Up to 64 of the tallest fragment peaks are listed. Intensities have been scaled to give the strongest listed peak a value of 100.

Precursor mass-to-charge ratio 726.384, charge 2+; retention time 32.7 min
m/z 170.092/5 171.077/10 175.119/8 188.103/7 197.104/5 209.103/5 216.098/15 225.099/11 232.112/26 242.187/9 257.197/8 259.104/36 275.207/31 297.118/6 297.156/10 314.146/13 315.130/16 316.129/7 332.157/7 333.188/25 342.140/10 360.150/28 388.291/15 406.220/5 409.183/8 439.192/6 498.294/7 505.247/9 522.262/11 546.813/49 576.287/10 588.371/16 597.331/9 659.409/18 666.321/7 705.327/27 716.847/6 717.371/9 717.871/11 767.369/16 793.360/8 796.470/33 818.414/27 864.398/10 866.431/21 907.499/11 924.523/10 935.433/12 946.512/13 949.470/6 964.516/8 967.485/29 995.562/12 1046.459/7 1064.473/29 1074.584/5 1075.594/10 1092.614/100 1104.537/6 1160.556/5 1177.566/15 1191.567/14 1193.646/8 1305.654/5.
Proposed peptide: SGNTPAQHAAEIKK (confidence 0.99)
Molecular formula: C61H102N20O21
Calculated monoisotopic mass: 1450.7528 Da
Share of listed intensity explained: 62%
Backbone bonds with an ion: 11 of 13
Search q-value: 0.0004
Protein: Extra-cytoplasmic Solute Receptor protein (bug, Q1LR19)
Protein positions: 295-308
Peaks accounted for:
y(2)+ 275.207
y(3)+ 388.291
y(5)+ 588.371
y(6)+ 659.409
y(7)+ 796.470
y(8)+ 924.523
y(9)+ 995.562
y(10)+ 1092.614
y(10)++ 546.813
y(11)+ 1193.646
y(11)++ 597.331
b(3)+ 259.104
b(4)+ 360.150
b(8)+ 793.360
b(9)+ 864.398
b(10)+ 935.433
b(11)+ 1064.473
b(12)+ 1177.566
b(13)+ 1305.654
y(2)-H2O+ 257.197
y(8)-NH3+ 907.499
y(10)-NH3+ 1075.594
b(4)-H2O+ 342.140
b(5)-H2O+ 439.192
b(11)-H2O+ 1046.459
a(4)+ 332.157
precursor-H2O++ 717.371
precursor-NH3++ 717.871
internal-NT-CO 188.103
internal-HA 209.103
internal-NT 216.098
internal-IK 242.187
internal-PAQ 297.156
internal-HAAE 409.183
internal-PAQHAA 576.287

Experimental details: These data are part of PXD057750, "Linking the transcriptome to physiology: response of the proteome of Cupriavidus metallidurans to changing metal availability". Sample species: Cupriavidus metallidurans CH34. Experimental condition: medium: Tris-buffered mineral salt medium with sodium gluconate. Protein digestion was performed with trypsin. Instrument used: Orbitrap Exploris 480. Fragmentation used: HCD.